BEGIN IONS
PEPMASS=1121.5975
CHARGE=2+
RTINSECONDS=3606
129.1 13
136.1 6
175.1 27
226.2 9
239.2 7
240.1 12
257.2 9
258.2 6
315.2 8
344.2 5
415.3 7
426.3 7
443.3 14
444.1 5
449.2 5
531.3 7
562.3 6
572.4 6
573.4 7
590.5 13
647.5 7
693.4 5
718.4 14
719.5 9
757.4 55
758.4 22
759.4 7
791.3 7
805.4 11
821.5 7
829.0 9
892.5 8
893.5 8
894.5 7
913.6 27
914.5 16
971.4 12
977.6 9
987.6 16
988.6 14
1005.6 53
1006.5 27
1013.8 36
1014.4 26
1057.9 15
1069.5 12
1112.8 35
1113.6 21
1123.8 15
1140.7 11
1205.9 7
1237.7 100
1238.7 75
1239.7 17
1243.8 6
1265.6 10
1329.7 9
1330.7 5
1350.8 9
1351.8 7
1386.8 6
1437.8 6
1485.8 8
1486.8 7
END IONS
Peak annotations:
ion	m/z
y1	175.1
b2-H2O	239.2
b2-NH3	240.1
b2	257.2
b3	344.2
a4	415.3
b4-NH3	426.3
b4	443.3
b4 13C	444.1
y4	531.3
b5-H2O	572.4
b5-NH3	573.4
b5	590.5
b6	647.5
b7	718.4
y6	757.4
y6 13C	758.4
b8	805.4
b9	892.5
y8	913.6
y8 13C	914.5
a10	977.6
b10-H2O	987.6
b10	1005.6
b10 13C	1006.5
y21^2	1057.9
y10	1069.5
parent-H2O^2	1112.8
y11	1140.7
y12	1237.7
y12 13C	1238.7
b14	1329.7
b14 13C	1330.7
y13	1350.8
y13 13C	1351.8
b15	1386.8
y14	1437.8
b16	1485.8
b16 13C	1486.8
Peptide: KQSVFGASSLPAGVGVPEQLDR - confident, 99%
Modifications: none; Molecular formula: C98H160N28O32; Calculated monoisotopic mass: 2241.1753 Da; Cleavages seen: 17 of 21; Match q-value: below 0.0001; From protein: Inositol 1,4,5-trisphosphate-gated calcium channel ITPR3 (Itpr3, P70227); Residues: 932-953; Species: Mus musculus; Neutral mass: 2241.180 Da; Stretches of unproven order: G13-V14, P17-E18, Q19-D21

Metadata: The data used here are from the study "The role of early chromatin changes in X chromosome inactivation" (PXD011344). The sample was taken from Mus musculus. Experimental condition: strain: TX1072 female embryonic stem cell line or derived clone; material: embryonic stem cell nuclear extract; extract: anti-FLAG immunoprecipitation, on-bead digest. The peptides result from digestion with trypsin. Acquired on Orbitrap Fusion with HCD. Low-resolution MS/MS; allow 0.5 m/z on fragment masses.